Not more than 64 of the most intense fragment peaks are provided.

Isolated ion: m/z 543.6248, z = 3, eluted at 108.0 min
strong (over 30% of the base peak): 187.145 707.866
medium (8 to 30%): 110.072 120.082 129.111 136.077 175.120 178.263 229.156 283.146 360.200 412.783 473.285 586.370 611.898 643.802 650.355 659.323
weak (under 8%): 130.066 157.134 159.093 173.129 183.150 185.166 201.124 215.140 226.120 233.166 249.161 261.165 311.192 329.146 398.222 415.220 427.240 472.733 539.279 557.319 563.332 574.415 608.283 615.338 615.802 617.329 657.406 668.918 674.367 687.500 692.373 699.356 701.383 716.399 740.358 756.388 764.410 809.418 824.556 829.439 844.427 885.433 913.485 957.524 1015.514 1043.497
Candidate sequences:
1. TIDADRNWALLANR [secure, 99%]
Modifications: none; Chemical formula: C70H113N23O22; Calculated mass: 1627.8431 Da; Precursor error: +5.8 ppm; Intensity explained: 44%; Backbone bonds with an ion: 10 of 13; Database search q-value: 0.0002; From protein: Probable sarcosine oxidase protein (RHE_CH02857, Q2K6B1); Location: 60-73; Species: Rhizobium etli; Observed mass: 1627.853 Da; Stretches of unproven order: A4-D5, N7-W8, A12-N13
Peak annotations:
707.866	y12^2
187.145	a2
650.355	y11^2
586.370	y5
175.120	y1
473.285	y4
360.200	y3
215.140	b2
657.406	y6
557.319	y9^2
764.410	y13^2
1043.497	b9
159.093	immonium W
699.356	y12-NH3^2
957.524	y8

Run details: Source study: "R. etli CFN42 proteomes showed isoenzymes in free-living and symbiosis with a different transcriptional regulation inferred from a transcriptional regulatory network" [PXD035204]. The sample originates from Rhizobium etli CFN 42. Conditions of this sample: strain: CFN42; material: bacteroids from root nodules; setting: symbiosis with Phaseolus vulgaris; time: 18 days post-inoculation. Protease used: trypsin. MS/MS on LTQ, fragmentation by HCD.